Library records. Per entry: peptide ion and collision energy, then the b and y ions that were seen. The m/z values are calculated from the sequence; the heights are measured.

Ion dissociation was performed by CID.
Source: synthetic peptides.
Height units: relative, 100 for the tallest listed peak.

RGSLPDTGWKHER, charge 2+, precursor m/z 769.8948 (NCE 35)
913.464 / 100 [y7]; 626.326 / 89 [b6]
1364.671 / 16 [b12]; 1098.569 / 13 [b10]
1125.544 / 9 [y9]; 1382.681 / 9 [y12]
682.839 / 6 [b12^2]; 691.844 / 5 [y12^2]
414.246 / 4 [b4]; 441.220 / 4 [y3]
755.395 / 4 [y5]; 812.416 / 4 [y6]
970.474 / 4 [b9]; 569.315 / 3 [y4]
663.333 / 3 [y11^2]; 727.373 / 3 [b7]
1235.628 / 3 [b11]; 1325.660 / 3 [y11]
304.162 / 2 [y2]; 511.299 / 2 [b5]
563.275 / 2 [y9^2]; 1238.628 / 2 [y10]
406.712 / 1 [y6^2]; 457.236 / 1 [y7^2]
784.395 / 1 [b8]; 1028.491 / 1 [y8]

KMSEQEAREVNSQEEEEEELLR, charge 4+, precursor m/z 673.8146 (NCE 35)
840.047 / 100 [b21^3]; 802.376 / 74 [y13^2]
764.657 / 67 [b19^3]; 823.876 / 60 [b14^2]
759.354 / 54 [b13^2]; 651.809 / 53 [b11^2]
659.372 / 50 [y5]; 888.397 / 50 [b15^2]
652.304 / 44 [y10^2]; 721.643 / 39 [b18^3]
788.415 / 33 [y6]; 635.615 / 32 [b16^3]
288.203 / 30 [y2]; 530.330 / 30 [y4]
592.600 / 30 [b15^3]; 952.918 / 26 [b16^2]
594.788 / 25 [b10^2]; 630.301 / 25 [y15^3]
917.457 / 23 [y7]; 1146.482 / 23 [b19^2]
549.586 / 22 [b14^3]; 855.385 / 21 [y21^3]
695.325 / 20 [b12^2]; 401.287 / 19 [y3]
545.253 / 16 [b9^2]; 1017.439 / 15 [b17^2]
588.275 / 11 [y9^2]; 811.705 / 10 [y20^3]
944.948 / 10 [y15^2]; 1203.024 / 10 [b20^2]
804.356 / 9 [b7]; 1046.500 / 9 [y8]
733.319 / 8 [b6]; 459.232 / 7 [y7^2]
523.754 / 7 [y8^2]; 866.897 / 6 [y14^2]
402.681 / 5 [b7^2]; 463.886 / 5 [b12^3]
480.732 / 5 [b8^2]; 506.572 / 5 [b13^3]
696.994 / 5 [y17^3]; 752.842 / 5 [y12^2]
1175.543 / 5 [y9]; 604.276 / 4 [b5]
653.980 / 4 [y16^3]; 739.680 / 4 [y18^3]
980.466 / 4 [y16^2]; 367.163 / 3 [b6^2]
394.711 / 3 [y6^2]; 1081.961 / 3 [b18^2]
330.190 / 2 [y5^2]; 434.875 / 2 [b11^3]
476.217 / 2 [b4]; 678.629 / 2 [b17^3]
960.457 / 2 [b8]; 1173.538 / 2 [y19^2]
260.143 / 1 [b2]; 302.642 / 1 [b5^2]
347.175 / 1 [b3]; 396.861 / 1 [b10^3]

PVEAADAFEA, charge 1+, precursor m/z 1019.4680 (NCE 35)
930.420 / 100 [b9]; 801.378 / 61 [b8]
583.272 / 37 [b6]; 654.309 / 35 [b7]
397.208 / 8 [b4]; 468.245 / 7 [b5]
694.304 / 6 [y7]; 823.347 / 4 [y8]
326.171 / 2 [b3]; 623.267 / 2 [y6]
922.415 / 2 [y9]

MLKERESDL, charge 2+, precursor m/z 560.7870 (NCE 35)
495.240 / 100 [b8^2]; 438.725 / 52 [y7^2]
748.347 / 30 [y6]; 876.442 / 30 [y7]
619.305 / 15 [y5]; 502.269 / 9 [b4]
373.227 / 7 [b3]; 245.132 / 6 [b2]
989.472 / 6 [b8]; 787.413 / 4 [b6]
437.726 / 3 [b7^2]; 394.210 / 2 [b6^2]
463.203 / 2 [y4]; 658.370 / 2 [b5]
874.445 / 2 [b7]; 247.129 / 1 [y2]
334.161 / 1 [y3]

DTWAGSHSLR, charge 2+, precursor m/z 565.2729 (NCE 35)
656.347 / 100 [y6]; 457.236 / 73 [y8^2]
727.385 / 70 [y7]; 507.759 / 34 [y9^2]
512.294 / 18 [y4]; 599.326 / 16 [y5]
375.235 / 15 [y3]; 403.161 / 13 [b3]
913.464 / 11 [y8]; 364.196 / 9 [y7^2]
474.198 / 9 [b4]; 288.203 / 7 [y2]
755.311 / 4 [b7]; 175.119 / 3 [y1]
217.082 / 3 [b2]; 328.677 / 3 [y6^2]
531.220 / 3 [b5]; 955.427 / 3 [b9]
618.252 / 2 [b6]; 842.343 / 2 [b8]

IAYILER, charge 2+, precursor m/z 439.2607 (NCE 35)
693.393 / 100 [y5]; 417.246 / 39 [y3]
185.128 / 31 [b2]; 530.330 / 26 [y4]
347.200 / 18 [y5^2]; 348.192 / 18 [b3]
764.430 / 12 [y6]; 461.276 / 11 [b4]
304.162 / 10 [y2]; 175.119 / 6 [y1]
574.360 / 4 [b5]; 382.719 / 3 [y6^2]
703.403 / 2 [b6]